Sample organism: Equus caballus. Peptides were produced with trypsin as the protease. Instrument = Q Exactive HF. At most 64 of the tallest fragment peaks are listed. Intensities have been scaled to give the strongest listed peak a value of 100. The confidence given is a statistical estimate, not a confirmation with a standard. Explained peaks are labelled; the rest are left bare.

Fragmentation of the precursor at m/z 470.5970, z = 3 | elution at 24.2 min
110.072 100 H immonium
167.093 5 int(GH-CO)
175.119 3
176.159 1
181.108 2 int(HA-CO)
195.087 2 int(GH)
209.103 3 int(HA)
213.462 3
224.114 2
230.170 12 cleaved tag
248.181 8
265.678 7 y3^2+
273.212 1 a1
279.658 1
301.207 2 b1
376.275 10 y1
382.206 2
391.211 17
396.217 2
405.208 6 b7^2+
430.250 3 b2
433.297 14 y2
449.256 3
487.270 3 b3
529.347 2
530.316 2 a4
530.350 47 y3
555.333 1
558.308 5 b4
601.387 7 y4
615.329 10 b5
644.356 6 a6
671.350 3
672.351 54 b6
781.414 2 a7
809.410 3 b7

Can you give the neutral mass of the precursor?
From (m/z − 1.00728) × 3 we get 1408.769 Da.

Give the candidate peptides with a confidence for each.
[TMT6plex]-AEGAGGHAPGK[TMT6plex]
Match probability: 0.99